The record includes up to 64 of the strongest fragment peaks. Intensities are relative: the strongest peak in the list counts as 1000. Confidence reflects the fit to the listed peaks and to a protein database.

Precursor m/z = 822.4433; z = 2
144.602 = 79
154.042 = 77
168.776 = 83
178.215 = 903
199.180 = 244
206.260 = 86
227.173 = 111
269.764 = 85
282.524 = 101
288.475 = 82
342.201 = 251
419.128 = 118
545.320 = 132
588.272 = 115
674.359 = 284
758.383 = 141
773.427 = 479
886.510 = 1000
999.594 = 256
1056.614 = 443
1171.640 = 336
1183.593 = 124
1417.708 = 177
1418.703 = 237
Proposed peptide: LLDMDGIIVEK[+114.0429]QR [very high]
PTMs: a diglycine remnant of ubiquitin on K11
Molecular formula: C70H122N20O23S
Precursor mass error: +0.5 ppm
Share of listed intensity explained: 71%
Bonds covered: 9 of 12
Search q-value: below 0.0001
Species: Homo sapiens
Neutral mass: 1642.872 Da
Peaks accounted for:
199.180 → a2
227.173 → b2
342.201 → b3
545.320 → y3
588.272 → b5
674.359 → y4
758.383 → b7
773.427 → y5
886.510 → y6
999.594 → y7
1056.614 → y8
1171.640 → y9
1417.708 → y11
1418.703 → y11 M+1

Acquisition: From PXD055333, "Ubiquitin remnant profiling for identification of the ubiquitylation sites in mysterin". This one is from Homo sapiens. Sample details: strain: HEK293T; material: cells; genotype: mysterin wild type overexpression; extract: K-ε-GG ubiquitin remnant peptide enrichment. Protease used: trypsin. Which instrument and fragmentation? Orbitrap Fusion Lumos and HCD.